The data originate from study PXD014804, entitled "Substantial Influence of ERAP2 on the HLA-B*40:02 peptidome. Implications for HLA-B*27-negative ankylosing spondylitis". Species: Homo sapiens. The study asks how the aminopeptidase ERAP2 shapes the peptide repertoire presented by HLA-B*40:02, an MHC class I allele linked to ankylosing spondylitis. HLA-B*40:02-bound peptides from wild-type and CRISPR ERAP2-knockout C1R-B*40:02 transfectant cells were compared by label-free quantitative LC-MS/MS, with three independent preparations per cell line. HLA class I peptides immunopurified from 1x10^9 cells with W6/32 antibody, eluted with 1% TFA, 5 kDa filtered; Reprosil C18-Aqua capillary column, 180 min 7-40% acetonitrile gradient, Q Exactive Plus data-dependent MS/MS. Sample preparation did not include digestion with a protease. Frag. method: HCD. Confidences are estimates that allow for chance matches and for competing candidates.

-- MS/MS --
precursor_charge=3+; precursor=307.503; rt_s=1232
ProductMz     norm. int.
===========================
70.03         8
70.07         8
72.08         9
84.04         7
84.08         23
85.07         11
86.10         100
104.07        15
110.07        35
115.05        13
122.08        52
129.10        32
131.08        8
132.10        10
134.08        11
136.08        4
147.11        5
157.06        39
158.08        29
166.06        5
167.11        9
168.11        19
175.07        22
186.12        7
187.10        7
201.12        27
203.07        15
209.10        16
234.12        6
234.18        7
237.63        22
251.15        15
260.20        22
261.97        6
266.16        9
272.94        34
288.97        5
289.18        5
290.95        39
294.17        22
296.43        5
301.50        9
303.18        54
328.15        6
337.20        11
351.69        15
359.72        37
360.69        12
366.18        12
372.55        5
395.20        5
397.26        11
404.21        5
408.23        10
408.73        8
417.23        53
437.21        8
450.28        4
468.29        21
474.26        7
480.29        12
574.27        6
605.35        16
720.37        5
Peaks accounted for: {"86.10": "immonium L/I", "303.18": "y5++", "417.23": "y7++", "359.72": "y6++", "110.07": "immonium H", "84.08": "immonium K-NH3", "175.07": "a2", "260.20": "y2", "468.29": "y4", "605.35": "y5", "203.07": "b2", "366.18": "internal DLH", "337.20": "internal AHK", "397.26": "y3", "408.23": "y7-H2O++", "132.10": "y1", "301.50": "parent-H2O+++", "408.73": "y7-NH3++", "437.21": "internal DLHA", "474.26": "internal HAHK", "395.20": "b7++", "450.28": "y4-H2O"}
Potential peptides:
- SDLHAHKL, probability 99%
Modified residues: none | Theoretical neutral mass: 919.4876 Da | Explained intensity: 46% | Backbone bonds with an ion: 7 of 7 | Residues the ladder does not order: none